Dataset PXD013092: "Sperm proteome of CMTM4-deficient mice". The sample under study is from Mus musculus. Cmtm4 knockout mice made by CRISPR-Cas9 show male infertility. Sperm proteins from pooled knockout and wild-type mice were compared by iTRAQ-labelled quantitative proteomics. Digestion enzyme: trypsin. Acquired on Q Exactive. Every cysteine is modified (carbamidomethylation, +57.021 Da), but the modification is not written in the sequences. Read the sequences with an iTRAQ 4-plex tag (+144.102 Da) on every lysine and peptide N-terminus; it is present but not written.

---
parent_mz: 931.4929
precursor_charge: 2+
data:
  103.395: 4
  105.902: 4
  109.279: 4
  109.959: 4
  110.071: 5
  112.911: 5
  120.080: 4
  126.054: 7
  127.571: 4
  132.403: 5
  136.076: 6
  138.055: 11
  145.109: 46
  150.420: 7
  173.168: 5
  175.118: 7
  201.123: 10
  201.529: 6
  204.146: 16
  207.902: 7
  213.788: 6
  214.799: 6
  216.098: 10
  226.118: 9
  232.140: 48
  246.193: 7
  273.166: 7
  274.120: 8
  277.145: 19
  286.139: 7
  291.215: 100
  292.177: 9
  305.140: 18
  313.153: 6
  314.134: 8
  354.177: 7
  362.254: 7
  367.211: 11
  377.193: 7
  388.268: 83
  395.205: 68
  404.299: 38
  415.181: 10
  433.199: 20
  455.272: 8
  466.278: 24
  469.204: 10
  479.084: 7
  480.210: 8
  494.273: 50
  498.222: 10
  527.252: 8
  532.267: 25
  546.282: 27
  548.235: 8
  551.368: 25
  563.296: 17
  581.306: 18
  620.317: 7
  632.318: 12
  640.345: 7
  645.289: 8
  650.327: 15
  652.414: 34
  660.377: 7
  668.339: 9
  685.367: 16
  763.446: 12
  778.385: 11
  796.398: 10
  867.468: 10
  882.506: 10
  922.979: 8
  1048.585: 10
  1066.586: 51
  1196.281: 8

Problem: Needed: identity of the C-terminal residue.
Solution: That is lysine (K).

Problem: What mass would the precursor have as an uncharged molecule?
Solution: Evaluating 2 × (m/z − 1.00728) gives 1860.971 Da.

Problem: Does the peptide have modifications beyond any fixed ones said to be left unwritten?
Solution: None.

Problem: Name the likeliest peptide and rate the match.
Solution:
#1 SYVSSQPSTETFLK (almost certain, 99%)

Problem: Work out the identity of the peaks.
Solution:
| m/z | ion |
|---|---|
| 291.215 | y1 |
| 395.205 | b2 |
| 1066.586 | y8 |
| 494.273 | b3 |
| 232.140 | b1 |
| 145.109 | tag ion |
| 404.299 | y2 |
| 652.414 | y4 |
| 551.368 | y3 |
| 466.278 | a3 |
| 581.306 | b4 |
| 563.296 | b4-H2O |
| 204.146 | a1 |
| 650.327 | b5-H2O |
| 763.446 | y5-H2O |
| 367.211 | a2 |
| 778.385 | b6-H2O |
| 796.398 | b6 |
| 882.506 | y6 |
| 216.098 | internal SQ |
| 1048.585 | y8-H2O |
| 415.181 | internal PSTE |
| 226.118 | internal QP |
| 668.339 | b5 |
| 922.979 | prec-NH3++ |
| 377.193 | b2-H2O |
| 286.139 | internal PST |
| 640.345 | a5 |
| 313.153 | internal SQP |
| 136.076 | imm Y |
| 120.080 | imm F |

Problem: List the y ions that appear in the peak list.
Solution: y1, y2, y3, y4, y6 and y8.